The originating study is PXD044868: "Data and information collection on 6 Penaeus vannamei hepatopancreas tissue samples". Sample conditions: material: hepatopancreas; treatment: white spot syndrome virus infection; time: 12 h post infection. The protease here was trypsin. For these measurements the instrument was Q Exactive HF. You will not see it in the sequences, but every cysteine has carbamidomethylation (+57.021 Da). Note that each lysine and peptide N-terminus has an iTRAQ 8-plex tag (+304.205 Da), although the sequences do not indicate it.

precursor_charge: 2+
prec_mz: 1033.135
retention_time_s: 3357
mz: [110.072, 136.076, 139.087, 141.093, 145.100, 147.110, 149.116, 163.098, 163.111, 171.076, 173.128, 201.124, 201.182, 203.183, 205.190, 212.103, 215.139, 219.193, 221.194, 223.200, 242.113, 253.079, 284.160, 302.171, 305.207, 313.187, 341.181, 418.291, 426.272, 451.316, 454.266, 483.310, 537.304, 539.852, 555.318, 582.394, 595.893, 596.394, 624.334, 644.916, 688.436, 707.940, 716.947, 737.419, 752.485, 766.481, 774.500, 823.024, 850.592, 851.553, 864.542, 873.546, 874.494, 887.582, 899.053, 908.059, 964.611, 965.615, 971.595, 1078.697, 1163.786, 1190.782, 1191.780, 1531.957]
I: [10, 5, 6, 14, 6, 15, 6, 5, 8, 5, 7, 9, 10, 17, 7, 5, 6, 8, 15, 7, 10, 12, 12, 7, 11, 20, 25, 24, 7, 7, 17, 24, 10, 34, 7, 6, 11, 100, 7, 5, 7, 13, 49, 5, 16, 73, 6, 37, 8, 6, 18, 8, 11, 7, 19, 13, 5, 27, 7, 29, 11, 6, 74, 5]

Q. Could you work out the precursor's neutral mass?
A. 2064.255 Da. Working: subtract the proton mass 1.00728 from the m/z, then multiply by 2.

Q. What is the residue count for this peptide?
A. Length: 14 residues.

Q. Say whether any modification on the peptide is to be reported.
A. No modification to report.

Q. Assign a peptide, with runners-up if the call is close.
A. IKDLIPSGVLTSLT (99%)

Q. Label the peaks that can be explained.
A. int. SL-CO (173.13), int. SL (201.12), y(2)-H2O (215.14), int. PSG (242.11), y(3)-H2O (302.17), int. PSGV (341.18), b(1) (418.29), b(7)^2 (688.44), b(8)-H2O^2 (707.94), b(8)^2 (716.95), b(9)^2 (766.48), int. KDLI (774.50), b(10)^2 (823.02), b(2) (850.59), b(11)-H2O^2 (864.54), b(11)^2 (873.55), b(12)-H2O^2 (908.06), b(3) (965.62), b(4) (1078.70), a(5) (1163.79), b(5) (1191.78), b(9) (1531.96)

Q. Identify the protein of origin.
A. Serpin 3 (A0A0A0U6U7), residues 180 to 193.

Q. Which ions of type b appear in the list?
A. b1, b2, b3, b4, b5, b7, b8, b9, b10 and b11.

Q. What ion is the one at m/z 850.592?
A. Assignment for m/z 850.592: b(2), i.e. the first 2 residues (IK), charge 1+.

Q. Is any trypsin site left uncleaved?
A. It contains 1, located after K2.